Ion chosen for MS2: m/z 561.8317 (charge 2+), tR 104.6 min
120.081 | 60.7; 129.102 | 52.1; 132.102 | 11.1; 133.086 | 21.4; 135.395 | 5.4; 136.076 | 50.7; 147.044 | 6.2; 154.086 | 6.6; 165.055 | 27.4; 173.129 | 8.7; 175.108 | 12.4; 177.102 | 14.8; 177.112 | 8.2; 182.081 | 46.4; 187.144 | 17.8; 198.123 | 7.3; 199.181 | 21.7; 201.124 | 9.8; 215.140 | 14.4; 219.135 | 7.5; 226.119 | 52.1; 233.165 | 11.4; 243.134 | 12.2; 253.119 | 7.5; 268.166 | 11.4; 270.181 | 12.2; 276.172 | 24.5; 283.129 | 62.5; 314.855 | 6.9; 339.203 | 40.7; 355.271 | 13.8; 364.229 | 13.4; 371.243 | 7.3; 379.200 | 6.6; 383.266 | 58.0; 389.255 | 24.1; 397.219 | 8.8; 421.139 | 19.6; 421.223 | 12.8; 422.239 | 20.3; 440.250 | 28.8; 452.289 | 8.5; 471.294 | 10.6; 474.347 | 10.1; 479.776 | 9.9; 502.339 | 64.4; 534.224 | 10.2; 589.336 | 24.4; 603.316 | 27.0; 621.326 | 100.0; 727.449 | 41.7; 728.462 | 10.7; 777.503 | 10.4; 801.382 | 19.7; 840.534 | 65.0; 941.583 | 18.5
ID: FKLLPQLTY - 0.99
Chemical formula: C56H87N11O13; Theoretical neutral mass: 1121.6485 Da; Mass error: +0.3 ppm; Matched intensity: 62%; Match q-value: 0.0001; Observed mass: 1121.649 Da; Stretches of unproven order: F1-K2, P5-Q6
Fragment annotation: 182.081 (y1); 283.129 (y2); 621.326 (y5); 276.172 (b2); 389.255 (b3); 502.339 (b4); 727.449 (b6); 364.229 (b6++); 840.534 (b7); 941.583 (b8); 471.294 (b8++); 603.316 (y5-H2O); 371.243 (b3-H2O); 474.347 (a4); 187.144 (int(LT-CO)); 198.123 (int(PQ-CO)); 215.140 (int(LT)); 226.119 (int(PQ)); 339.203 (int(LPQ)); 355.271 (int(KLL)); 440.250 (int(PQLT)); 452.289 (int(LLPQ)); 120.081 (immonium F); 136.076 (immonium Y)

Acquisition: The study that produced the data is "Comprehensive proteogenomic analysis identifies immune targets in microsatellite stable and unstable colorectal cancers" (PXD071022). Material from Homo sapiens was analysed. Conditions of this sample: material: primary tumor tissue (colon); clinical group: colorectal adenocarcinoma; extract: HLA class I peptides (W6/32 immunoprecipitation). The workflow contained no protease digestion step. Tandem mass spectra were obtained on Orbitrap Ascend.